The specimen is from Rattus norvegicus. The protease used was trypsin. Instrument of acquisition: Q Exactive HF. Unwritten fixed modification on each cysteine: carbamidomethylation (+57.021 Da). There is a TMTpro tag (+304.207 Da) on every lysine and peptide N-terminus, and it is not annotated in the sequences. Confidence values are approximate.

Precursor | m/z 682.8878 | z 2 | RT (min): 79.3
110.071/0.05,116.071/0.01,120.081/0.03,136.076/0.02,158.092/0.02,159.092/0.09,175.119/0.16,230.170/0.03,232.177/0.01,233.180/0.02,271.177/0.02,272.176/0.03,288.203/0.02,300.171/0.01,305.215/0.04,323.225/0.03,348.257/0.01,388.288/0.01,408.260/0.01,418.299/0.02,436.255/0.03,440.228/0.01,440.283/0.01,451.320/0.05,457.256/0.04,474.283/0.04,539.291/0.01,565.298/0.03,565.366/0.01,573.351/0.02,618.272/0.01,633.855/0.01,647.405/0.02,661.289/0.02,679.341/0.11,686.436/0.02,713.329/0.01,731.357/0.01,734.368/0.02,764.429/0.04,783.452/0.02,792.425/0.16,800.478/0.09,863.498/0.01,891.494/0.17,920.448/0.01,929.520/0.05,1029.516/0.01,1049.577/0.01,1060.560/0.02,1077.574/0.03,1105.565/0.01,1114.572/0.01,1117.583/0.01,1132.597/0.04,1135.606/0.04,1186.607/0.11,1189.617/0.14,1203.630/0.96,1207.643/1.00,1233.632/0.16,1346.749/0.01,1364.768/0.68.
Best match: MENLVWIR 99%
Molecular formula: C56[13C]7H102N14[15N]2O15S
Calculated mass: 1363.7607 Da
Precursor mass error: +0.3 ppm
Share of listed intensity explained: 39%
Bond coverage: 7 of 7
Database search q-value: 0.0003
Peak identities:
110.071/0.05 = none,116.071/0.01 = none,120.081/0.03 = none,136.076/0.02 = none,158.092/0.02 = y1-NH3,159.092/0.09 = imm W,175.119/0.16 = y1,230.170/0.03 = none,232.177/0.01 = none,233.180/0.02 = none,271.177/0.02 = y2-NH3,272.176/0.03 = none,288.203/0.02 = y2,300.171/0.01 = none,305.215/0.04 = whole tag,323.225/0.03 = none,348.257/0.01 = none,388.288/0.01 = none,408.260/0.01 = a1,418.299/0.02 = none,436.255/0.03 = b1,440.228/0.01 = none,440.283/0.01 = none,451.320/0.05 = none,457.256/0.04 = y3-NH3,474.283/0.04 = y3,539.291/0.01 = none,565.298/0.03 = b2,565.366/0.01 = none,573.351/0.02 = y4,618.272/0.01 = none,633.855/0.01 = none,647.405/0.02 = none,661.289/0.02 = none,679.341/0.11 = b3,686.436/0.02 = y5,713.329/0.01 = none,731.357/0.01 = none,734.368/0.02 = none,764.429/0.04 = a4,783.452/0.02 = y6-NH3,792.425/0.16 = b4,800.478/0.09 = y6,863.498/0.01 = a5,891.494/0.17 = b5,920.448/0.01 = none,929.520/0.05 = y7,1029.516/0.01 = none,1049.577/0.01 = a6,1060.560/0.02 = none,1077.574/0.03 = b6,1105.565/0.01 = none,1114.572/0.01 = none,1117.583/0.01 = none,1132.597/0.04 = none,1135.606/0.04 = none,1186.607/0.11 = none,1189.617/0.14 = none,1203.630/0.96 = none,1207.643/1.00 = none,1233.632/0.16 = none,1346.749/0.01 = none,1364.768/0.68 = precursor.